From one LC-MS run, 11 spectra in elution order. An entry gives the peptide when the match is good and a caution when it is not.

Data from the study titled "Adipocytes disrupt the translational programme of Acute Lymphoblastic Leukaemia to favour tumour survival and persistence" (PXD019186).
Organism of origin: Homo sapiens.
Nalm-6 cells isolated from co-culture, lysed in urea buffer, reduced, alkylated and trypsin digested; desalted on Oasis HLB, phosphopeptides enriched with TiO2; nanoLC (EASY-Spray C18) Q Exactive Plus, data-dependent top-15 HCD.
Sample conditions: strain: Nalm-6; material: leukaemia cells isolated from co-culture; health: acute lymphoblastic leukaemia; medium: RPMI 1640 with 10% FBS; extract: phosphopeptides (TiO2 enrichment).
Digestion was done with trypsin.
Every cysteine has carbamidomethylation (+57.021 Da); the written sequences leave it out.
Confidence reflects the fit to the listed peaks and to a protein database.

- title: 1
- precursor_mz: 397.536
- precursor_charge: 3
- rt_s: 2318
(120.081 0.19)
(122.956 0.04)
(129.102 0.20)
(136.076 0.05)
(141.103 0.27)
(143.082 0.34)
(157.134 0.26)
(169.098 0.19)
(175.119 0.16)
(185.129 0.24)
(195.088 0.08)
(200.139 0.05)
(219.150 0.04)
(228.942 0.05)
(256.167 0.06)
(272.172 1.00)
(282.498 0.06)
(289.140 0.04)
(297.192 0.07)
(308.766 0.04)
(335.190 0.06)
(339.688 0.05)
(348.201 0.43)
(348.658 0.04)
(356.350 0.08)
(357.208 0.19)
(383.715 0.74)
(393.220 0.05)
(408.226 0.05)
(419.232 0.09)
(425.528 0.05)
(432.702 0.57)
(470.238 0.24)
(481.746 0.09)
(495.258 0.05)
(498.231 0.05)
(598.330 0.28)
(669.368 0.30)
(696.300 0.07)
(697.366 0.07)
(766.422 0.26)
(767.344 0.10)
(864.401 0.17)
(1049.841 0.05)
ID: AALAPAKES[Phospho]PR
Confidence: 99%
Modifications: phosphorylation on S9 | Bonds covered: 7 of 10 | Protein: Treacle protein (TCOF1, Q13428) | Residues: 898-908 | Taxon: Homo sapiens | Observed mass: 1189.586 Da
Fragment ions:
int(AP-CO)	141.103
b2	143.082
int(AL-CO)	157.134
int(AP)	169.098
y1	175.119
int(AL)	185.129
int(AK)	200.139
b3	256.167
y2	272.172
int(PAK)	297.192
y6-H3PO4++	335.190
y5++	348.658
y7-H3PO4++	383.715
y8-H3PO4++	419.232
y7++	432.702
y4-H3PO4	470.238
y5-H3PO4	598.330
y6-H3PO4	669.368
y7-H3PO4	766.422
y6	767.344
y7	864.401

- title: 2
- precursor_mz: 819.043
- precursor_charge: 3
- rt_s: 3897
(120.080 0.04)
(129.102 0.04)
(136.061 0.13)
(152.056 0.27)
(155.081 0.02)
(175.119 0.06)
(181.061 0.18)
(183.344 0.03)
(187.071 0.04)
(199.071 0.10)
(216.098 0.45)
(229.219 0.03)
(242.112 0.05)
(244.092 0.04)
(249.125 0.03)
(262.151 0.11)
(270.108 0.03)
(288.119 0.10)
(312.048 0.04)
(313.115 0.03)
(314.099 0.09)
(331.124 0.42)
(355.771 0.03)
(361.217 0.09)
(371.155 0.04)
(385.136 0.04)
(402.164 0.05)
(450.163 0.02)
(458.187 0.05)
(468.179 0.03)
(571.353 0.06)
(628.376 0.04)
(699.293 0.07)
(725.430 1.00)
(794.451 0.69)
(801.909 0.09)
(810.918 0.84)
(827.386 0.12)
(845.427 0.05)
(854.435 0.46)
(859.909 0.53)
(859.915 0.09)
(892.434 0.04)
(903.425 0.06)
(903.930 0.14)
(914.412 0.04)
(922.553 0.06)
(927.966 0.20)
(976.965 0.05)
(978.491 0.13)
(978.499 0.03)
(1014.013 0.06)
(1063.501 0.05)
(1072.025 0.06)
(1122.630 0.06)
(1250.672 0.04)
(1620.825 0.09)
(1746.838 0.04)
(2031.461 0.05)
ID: SQDATFSPGSEQAEKS[Phospho]PGPIVSR
Confidence: 99%
Modifications: phosphorylation on S16 | Bonds covered: 13 of 22 | Protein: Zinc finger C3HC-type protein 1 (ZC3HC1, Q86WB0) | Residues: 329-351 | Taxon: Homo sapiens | Observed mass: 2454.107 Da
Fragment ions:
imm(F)	120.080
int(PG)	155.081
y1	175.119
int(DA)	187.071
b2-NH3	199.071
b2	216.098
int(SPG)	242.112
int(QD)	244.092
int(TF)	249.125
y2	262.151
int(DAT-H2O)	270.108
int(DAT)	288.119
b3-H2O	313.115
b3-NH3	314.099
b3	331.124
y3	361.217
int(PGSE)	371.155
b4-NH3	385.136
b4	402.164
int(EQAE)	458.187
y5	571.353
y6	628.376
y7	725.430
y8-H3PO4	794.451
y16-H3PO4++	810.918
y17-H3PO4++	854.435
y16++	859.909
y8	892.434
y17++	903.425
y9-H3PO4	922.553
y18-H3PO4++	927.966
y18++	976.965
y19-H3PO4++	978.491
y20-H3PO4++	1014.013
y11-H3PO4	1122.630
y16-H3PO4	1620.825

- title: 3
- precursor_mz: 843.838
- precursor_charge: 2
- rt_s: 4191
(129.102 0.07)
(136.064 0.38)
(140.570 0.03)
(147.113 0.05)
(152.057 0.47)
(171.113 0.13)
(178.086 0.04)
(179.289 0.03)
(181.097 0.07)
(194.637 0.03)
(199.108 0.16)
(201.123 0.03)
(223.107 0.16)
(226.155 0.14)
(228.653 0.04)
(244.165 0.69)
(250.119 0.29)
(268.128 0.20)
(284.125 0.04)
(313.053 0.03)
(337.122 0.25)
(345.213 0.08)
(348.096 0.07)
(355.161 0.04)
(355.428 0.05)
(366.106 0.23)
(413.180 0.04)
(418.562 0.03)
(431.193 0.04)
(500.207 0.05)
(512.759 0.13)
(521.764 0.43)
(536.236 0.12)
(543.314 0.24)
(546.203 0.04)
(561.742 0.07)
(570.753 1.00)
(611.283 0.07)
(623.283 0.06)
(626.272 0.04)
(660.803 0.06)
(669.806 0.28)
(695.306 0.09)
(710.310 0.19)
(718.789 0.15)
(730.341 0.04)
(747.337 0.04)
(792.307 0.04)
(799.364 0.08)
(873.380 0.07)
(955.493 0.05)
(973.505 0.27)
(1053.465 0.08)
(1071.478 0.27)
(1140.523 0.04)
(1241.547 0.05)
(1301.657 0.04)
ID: YSPTS[Phospho]PTYS[Phospho]PTTPK
Confidence: 85%
Other possibilities: YSPT[Phospho]SPTYS[Phospho]PTTPK (confidence 5%); YSPTS[Phospho]PTYSPT[Phospho]TPK (confidence 5%)
Modifications: phosphorylation on S5 and phosphorylation on S9 | Bonds covered: 8 of 13 | Protein: DNA-directed RNA polymerase II subunit RPB1 (POLR2A, P24928) | Residues: 1874-1887 | Taxon: Homo sapiens | Observed mass: 1685.661 Da
Fragment ions for the first candidate:
y1-H2O	129.102
y1	147.113
int(PT-CO)	171.113
int(PT-H2O)	181.097
int(PT)	199.108
a2	223.107
y2-H2O	226.155
y2	244.165
y3	345.213
int(PTS[Phospho]-H2O)	348.096
int(PTS[Phospho])	366.106
b4-H2O	431.193
y9++	536.236
y5	543.314
y10-H3PO4++	570.753
y12-H3PO4++	669.806
y6	710.310
y12++	718.789
y7	873.380
y9-H3PO4	973.505
y9-H2O	1053.465
y9	1071.478
y11-H3PO4	1241.547

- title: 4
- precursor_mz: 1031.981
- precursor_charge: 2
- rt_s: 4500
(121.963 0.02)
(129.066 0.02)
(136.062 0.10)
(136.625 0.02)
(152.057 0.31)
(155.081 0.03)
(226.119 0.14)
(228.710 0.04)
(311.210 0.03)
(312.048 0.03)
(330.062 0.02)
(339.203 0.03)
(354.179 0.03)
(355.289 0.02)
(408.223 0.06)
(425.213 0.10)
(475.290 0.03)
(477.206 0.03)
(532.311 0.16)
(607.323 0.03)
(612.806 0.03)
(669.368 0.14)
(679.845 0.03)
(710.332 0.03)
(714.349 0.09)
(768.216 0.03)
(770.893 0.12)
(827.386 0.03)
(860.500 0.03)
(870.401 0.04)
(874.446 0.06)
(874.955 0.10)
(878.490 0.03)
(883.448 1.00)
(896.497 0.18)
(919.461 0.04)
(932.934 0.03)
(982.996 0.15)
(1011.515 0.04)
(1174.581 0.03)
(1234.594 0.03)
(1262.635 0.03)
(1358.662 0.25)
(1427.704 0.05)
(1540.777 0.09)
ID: AGAPGALS[Phospho]PSYDGGLHGLQSK
Confidence: 99%
Modifications: phosphorylation on S8 | Bonds covered: 10 of 20 | Protein: Transcription factor E2-alpha (TCF3, P15923) | Residues: 372-392 | Taxon: Homo sapiens | Observed mass: 2061.947 Da
Fragment ions:
b2	129.066
int(PG)	155.081
int(GAP)	226.119
int(PGAL)	339.203
b5	354.179
b6	425.213
y4	475.290
y5	532.311
b8-H3PO4	607.323
y6	669.368
y13++	679.845
y14-H3PO4++	714.349
y15-H3PO4++	770.893
y9-H2O	878.490
y18-H3PO4++	883.448
y9	896.497
parent-H3PO4++	982.996
y10	1011.515
y11	1174.581
y13	1358.662
y14-H3PO4	1427.704
y15-H3PO4	1540.777

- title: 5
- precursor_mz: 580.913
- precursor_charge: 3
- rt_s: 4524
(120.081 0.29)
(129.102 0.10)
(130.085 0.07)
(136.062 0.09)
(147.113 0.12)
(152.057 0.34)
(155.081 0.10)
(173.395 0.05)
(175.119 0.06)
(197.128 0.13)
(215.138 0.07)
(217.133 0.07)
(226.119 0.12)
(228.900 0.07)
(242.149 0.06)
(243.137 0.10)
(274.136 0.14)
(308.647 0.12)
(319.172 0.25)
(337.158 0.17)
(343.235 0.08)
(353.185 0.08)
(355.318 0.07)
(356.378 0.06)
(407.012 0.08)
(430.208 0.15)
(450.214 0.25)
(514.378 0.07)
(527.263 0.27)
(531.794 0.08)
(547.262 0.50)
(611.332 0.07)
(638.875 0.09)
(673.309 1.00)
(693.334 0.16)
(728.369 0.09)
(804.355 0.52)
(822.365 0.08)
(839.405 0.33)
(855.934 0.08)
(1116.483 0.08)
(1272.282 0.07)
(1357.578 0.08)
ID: FPQGPPSQMGS[Phospho]PMGSR
Confidence: 99%
Modifications: phosphorylation on S11 | Bonds covered: 7 of 15 | Protein: Paraspeckle component 1 (PSPC1, Q8WXF1) | Residues: 467-482 | Taxon: Homo sapiens | Observed mass: 1739.717 Da
Fragment ions:
imm(F)	120.081
int(GP)	155.081
y1	175.119
a2	217.133
int(PQ)	226.119
y5++	274.136
y6-H3PO4++	308.647
y3	319.172
y7-H3PO4++	337.158
b4	430.208
y4	450.214
b5	527.263
y5	547.262
y7-H3PO4	673.309
b7-H2O	693.334
y8-H3PO4	804.355
b8	839.405
y11-H3PO4	1116.483

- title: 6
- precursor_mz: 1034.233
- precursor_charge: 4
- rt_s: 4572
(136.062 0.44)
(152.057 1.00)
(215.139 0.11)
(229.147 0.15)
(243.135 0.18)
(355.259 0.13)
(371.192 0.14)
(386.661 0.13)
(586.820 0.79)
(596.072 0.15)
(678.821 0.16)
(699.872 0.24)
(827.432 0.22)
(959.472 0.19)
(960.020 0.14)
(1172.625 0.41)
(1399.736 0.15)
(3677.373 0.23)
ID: LEQPEEDKYS[Phospho]KPTAPAPSAPPS[Phospho]PSAPEPPKADLFEQK
Confidence: 15%
Other possibilities: LEQPEEDKYSKPTAPAPS[Phospho]APPS[Phospho]PSAPEPPKADLFEQK (confidence 15%); LEQPEEDKYSKPT[Phospho]APAPSAPPS[Phospho]PSAPEPPKADLFEQK (confidence 10%); LEQPEEDKY[Phospho]SKPTAPAPSAPPS[Phospho]PSAPEPPKADLFEQK (confidence 10%)
Observed mass: 4132.903 Da
Fragment ions for the first candidate:
a2	215.139
b2	243.135
b3	371.192
y10++	586.820
y12++	699.872
y15++	827.432
y17++	959.472
y10	1172.625

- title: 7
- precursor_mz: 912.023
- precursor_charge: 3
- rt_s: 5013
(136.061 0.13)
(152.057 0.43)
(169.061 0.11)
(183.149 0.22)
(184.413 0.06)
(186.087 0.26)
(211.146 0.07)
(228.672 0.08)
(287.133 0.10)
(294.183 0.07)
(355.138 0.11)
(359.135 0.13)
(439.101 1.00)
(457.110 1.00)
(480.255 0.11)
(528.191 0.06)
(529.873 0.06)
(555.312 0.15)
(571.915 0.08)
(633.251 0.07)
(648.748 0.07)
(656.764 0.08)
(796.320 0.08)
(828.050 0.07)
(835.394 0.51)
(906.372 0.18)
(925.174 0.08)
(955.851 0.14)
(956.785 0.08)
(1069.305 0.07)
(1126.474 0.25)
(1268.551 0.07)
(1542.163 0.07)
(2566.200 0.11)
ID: GQTPLT[Phospho]EGSEDLDGHS[Phospho]DPEESFAR
Confidence: 20%
Other possibilities: GQTPLTEGS[Phospho]EDLDGHS[Phospho]DPEESFAR (confidence 15%); GQT[Phospho]PLTEGSEDLDGHS[Phospho]DPEESFAR (confidence 10%); GQTPLT[Phospho]EGS[Phospho]EDLDGHSDPEESFAR (confidence 5%)
Observed mass: 2733.047 Da
Fragment ions for the first candidate:
b2-NH3	169.061
b2	186.087
b3	287.133
y4	480.255
y7	835.394
y17-NH3++	955.851

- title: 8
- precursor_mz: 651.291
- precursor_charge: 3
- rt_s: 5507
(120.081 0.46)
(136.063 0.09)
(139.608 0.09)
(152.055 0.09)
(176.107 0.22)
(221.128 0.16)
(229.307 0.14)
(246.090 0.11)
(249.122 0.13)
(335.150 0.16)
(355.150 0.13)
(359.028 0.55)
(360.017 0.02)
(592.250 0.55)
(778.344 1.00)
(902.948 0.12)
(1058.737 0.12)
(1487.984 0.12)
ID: FTSGAFLS[Phospho]PSVSVQECR
Confidence: 70%
Other possibilities: FTSGAFLSPS[Phospho]VSVQECR (confidence 10%); FTS[Phospho]GAFLSPSVSVQECR (confidence 5%)
Protein: Nuclear pore complex protein Nup98-Nup96 (NUP98, P52948) | Residues: 1053-1069 | Taxon: Homo sapiens | Observed mass: 1950.851 Da
Fragment ions for the first candidate:
imm(F)	120.081
a2	221.128
b2	249.122
y2	335.150
y4	592.250
y6	778.344

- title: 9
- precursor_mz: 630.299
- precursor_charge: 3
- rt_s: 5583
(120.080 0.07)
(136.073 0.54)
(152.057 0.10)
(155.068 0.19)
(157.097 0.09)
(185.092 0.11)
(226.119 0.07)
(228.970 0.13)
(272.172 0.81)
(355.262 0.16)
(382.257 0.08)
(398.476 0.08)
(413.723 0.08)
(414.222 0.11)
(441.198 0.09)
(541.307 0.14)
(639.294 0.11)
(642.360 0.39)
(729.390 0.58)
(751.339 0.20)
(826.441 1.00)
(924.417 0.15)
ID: GPASQFYITPSTSLS[Phospho]PR
Confidence: 85%
Other possibilities: GPASQFYITPSTS[Phospho]LSPR (confidence 5%)
Modifications: phosphorylation on S15 | Bonds covered: 5 of 16 | Protein: YLP motif-containing protein 1 (YLPM1, P49750) | Residues: 815-831 | Taxon: Homo sapiens | Observed mass: 1887.875 Da
Fragment ions for the first candidate:
imm(F)	120.080
imm(Y)	136.073
int(PS-CO)	157.097
int(PS)	185.092
b3	226.119
y2	272.172
y8-H3PO4++	413.723
y5-H3PO4	541.307
y5	639.294
y6-H3PO4	642.360
y7-H3PO4	729.390
b7	751.339
y8-H3PO4	826.441
y8	924.417

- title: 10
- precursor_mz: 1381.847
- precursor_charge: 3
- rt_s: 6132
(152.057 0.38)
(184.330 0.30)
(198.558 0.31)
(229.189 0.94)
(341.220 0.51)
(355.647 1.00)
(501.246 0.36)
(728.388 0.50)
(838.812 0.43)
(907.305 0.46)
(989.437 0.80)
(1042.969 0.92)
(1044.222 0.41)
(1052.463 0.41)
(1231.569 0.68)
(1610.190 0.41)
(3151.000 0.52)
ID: GEGTHS[Phospho]EEEGFAMDEEDS[Phospho]DGELNTWELSEGTNCPPK
Confidence: 20%
Other possibilities: GEGT[Phospho]HS[Phospho]EEEGFAMDEEDSDGELNTWELSEGTNCPPK (confidence 10%); GEGT[Phospho]HSEEEGFAMDEEDS[Phospho]DGELNTWELSEGTNCPPK (confidence 10%); GEGTHS[Phospho]EEEGFAMDEEDSDGELNT[Phospho]WELSEGTNCPPK (confidence 10%)
Observed mass: 4142.519 Da
Fragment ions for the first candidate:
y3	341.220
y4	501.246
y9	989.437
y11	1231.569

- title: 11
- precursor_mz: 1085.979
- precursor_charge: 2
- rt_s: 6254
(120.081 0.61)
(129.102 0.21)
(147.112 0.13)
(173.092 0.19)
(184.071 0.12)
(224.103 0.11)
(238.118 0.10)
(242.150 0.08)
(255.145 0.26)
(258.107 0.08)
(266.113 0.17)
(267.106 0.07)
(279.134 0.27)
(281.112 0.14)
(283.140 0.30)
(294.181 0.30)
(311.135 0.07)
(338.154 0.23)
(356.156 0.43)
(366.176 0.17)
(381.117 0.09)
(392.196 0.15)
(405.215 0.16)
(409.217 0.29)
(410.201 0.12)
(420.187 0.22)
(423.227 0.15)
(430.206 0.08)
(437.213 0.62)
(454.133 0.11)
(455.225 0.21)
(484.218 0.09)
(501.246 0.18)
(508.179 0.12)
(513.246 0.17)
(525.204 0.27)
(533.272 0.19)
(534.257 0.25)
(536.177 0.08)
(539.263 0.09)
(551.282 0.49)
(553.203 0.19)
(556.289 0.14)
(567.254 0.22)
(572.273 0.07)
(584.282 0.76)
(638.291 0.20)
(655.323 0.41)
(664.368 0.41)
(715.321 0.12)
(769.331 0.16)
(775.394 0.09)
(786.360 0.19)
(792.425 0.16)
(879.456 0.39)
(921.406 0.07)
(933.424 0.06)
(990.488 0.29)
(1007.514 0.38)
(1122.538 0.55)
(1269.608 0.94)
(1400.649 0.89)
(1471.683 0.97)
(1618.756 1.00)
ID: ATS[Phospho]NVFAMFDQSQIQEFK
Confidence: 95%
Modifications: phosphorylation on S3 | Bonds covered: 15 of 17 | Observed mass: 2169.943 Da
Fragment ions:
imm(F)	120.081
y1-H2O	129.102
y1	147.112
b2	173.092
int(QI)	242.150
int(QE)	258.107
y2	294.181
b4-H3PO4	356.156
int(S[Phospho]NV)	381.117
y3-H2O	405.215
y3	423.227
b4	454.133
b5-H3PO4	455.225
a5	525.204
y4-H2O	533.272
y4-NH3	534.257
b5-NH3	536.177
y4	551.282
b5	553.203
y5	664.368
y6-NH3	775.394
y6	792.425
y7	879.456
y8-NH3	990.488
y8	1007.514
y9	1122.538
y10	1269.608
y11	1400.649
y12	1471.683
y13	1618.756